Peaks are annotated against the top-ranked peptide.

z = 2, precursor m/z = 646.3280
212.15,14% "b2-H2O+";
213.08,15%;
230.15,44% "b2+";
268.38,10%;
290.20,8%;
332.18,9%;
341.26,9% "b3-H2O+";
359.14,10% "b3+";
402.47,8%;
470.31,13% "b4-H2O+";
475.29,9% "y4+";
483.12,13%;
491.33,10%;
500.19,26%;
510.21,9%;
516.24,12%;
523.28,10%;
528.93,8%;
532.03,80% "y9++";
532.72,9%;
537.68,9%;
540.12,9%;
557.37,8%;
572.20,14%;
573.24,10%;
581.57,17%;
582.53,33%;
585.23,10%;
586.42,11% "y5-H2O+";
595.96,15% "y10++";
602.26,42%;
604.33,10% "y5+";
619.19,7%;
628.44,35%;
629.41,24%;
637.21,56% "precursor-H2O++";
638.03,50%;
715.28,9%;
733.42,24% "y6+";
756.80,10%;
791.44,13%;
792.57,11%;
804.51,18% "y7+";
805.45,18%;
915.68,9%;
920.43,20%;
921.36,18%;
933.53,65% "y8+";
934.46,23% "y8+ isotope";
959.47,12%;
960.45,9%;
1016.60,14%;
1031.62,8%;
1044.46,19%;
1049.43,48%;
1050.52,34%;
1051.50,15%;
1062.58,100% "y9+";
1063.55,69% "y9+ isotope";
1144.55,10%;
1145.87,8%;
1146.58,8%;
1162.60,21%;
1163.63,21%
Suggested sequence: TKEEAEETARK [0.99]
Precursor error: -0.1 ppm | Share of listed intensity explained: 43% | Cleavages seen: 7 of 10 | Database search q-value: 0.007 | Neutral mass: 1290.641 Da | Order not shown by the fragments: T8-K11

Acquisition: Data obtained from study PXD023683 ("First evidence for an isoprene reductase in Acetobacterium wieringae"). Sample conditions: organism: enrichment culture (Acetobacterium wieringae and Comamonas sp.); material: cells; medium: H2/bicarbonate minimal medium; treatment: no isoprene; time: 10 days. The protease used was trypsin. The instrument in this experiment was Orbitrap Fusion Lumos; ions were fragmented by HCD. Fragments were measured at unit resolution, so match them within 0.5 m/z.